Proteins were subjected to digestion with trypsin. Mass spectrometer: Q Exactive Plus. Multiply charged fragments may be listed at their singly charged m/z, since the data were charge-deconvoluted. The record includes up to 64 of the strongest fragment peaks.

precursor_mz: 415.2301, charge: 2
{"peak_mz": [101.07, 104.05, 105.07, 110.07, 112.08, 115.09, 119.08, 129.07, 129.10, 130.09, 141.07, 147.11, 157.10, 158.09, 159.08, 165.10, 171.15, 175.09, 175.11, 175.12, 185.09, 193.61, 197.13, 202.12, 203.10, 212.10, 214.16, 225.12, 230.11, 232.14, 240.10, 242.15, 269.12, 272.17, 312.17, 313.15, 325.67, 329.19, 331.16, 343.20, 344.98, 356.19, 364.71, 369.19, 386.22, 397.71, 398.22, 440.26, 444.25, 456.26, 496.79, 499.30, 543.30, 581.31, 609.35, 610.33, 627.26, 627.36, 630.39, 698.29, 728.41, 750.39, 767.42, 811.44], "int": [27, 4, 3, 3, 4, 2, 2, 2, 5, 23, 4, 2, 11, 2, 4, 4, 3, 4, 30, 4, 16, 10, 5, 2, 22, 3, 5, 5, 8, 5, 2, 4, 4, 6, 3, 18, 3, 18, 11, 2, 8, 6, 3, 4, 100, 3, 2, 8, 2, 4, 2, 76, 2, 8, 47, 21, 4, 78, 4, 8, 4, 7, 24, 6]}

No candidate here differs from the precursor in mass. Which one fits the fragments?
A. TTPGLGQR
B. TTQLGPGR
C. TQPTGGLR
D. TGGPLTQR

B = TTQLGPGR.

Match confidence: 99%
Interpreted peaks: immonium Q (101.07) | y1-NH3 (158.09) | a2 (175.11) | y1 (175.12) | b2-H2O (185.09) | y4++ (193.61) | TQ-CO internal (202.12) | b2 (203.10) | GPG internal (212.10) | QL-CO internal (214.16) | TQ internal (230.11) | y2 (232.14) | QL internal (242.15) | y3-NH3 (312.17) | b3-H2O (313.15) | y3 (329.19) | b3 (331.16) | y7-NH3++ (356.19) | y7++ (364.71) | y4-NH3 (369.19) | y4 (386.22) | b4 (444.25) | y5 (499.30) | y6-NH3 (610.33) | y6 (627.36) | y7 (728.41)